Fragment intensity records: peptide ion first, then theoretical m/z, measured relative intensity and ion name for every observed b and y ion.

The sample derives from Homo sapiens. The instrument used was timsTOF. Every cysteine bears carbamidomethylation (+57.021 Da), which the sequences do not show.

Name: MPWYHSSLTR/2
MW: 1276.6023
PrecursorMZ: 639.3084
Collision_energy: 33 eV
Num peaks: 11
415.180 69 b3
476.283 52 y4
563.315 67 y5
578.243 65 b4
700.374 74 y6
715.302 84 b5
802.334 61 b6
863.437 100 y7
1049.516 45 y8
1103.498 50 b9
1146.569 43 y9

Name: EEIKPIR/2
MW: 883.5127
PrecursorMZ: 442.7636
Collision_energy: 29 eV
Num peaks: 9
259.092 10 b2
288.203 12 y2
385.256 100 y3
500.271 2 b4
513.351 39 y4
597.324 2 b5
626.435 25 y5
710.408 3 b6
755.477 4 y6

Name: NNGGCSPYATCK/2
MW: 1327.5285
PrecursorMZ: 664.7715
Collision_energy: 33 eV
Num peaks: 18
229.093 48 b2
286.115 19 b3
307.143 48 y2
343.136 26 b4
408.191 51 y3
479.228 36 y4
503.167 64 b5
590.199 33 b6
642.292 45 y5
739.344 100 y6
826.376 41 y7
850.315 30 b8
921.352 28 b9
986.407 47 y8
1022.400 33 b10
1043.428 23 y9
1100.450 46 y10
1214.493 25 y11

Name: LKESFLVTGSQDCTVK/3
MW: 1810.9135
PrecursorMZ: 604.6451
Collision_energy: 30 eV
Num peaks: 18
347.229 57 y3
447.703 52 y8++
459.768 31 b8++
498.227 100 y9++
507.260 20 y4
605.329 25 b5
622.286 13 y5
653.338 19 b12++
718.413 32 b6
721.353 25 y13++
750.345 32 y6
817.482 41 b7
837.377 42 y7
894.399 44 y8
918.529 22 b8
975.551 15 b9
995.446 57 y9
1190.642 21 b11

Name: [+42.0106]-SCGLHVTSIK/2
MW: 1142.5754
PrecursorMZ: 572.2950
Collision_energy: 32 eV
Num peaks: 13
347.102 24 b3
347.229 100 y3
448.277 31 y4
547.345 67 y5
597.245 45 b5
684.404 48 y6
696.313 64 b6
797.361 48 b7
797.488 28 y7
854.509 76 y8
884.393 26 b8
997.477 54 b9
1014.540 45 y9

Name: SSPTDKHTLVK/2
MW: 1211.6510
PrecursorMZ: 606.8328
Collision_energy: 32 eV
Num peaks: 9
246.181 81 y2
272.124 84 b3
373.172 100 b4
488.199 49 b5
597.372 64 y5
725.467 23 y6
840.494 29 y7
941.541 52 y8
1038.594 26 y9

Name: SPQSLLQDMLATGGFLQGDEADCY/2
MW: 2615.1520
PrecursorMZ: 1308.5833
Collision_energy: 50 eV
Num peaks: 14
342.112 100 y2
513.267 86 b5
626.351 60 b6
754.409 42 b7
829.267 74 y7
957.325 61 y8
1000.477 79 b9
1070.410 36 y9
1113.561 59 b10
1217.478 61 y10
1285.646 30 b12
1342.667 61 b13
1399.689 56 b14
1432.568 32 y13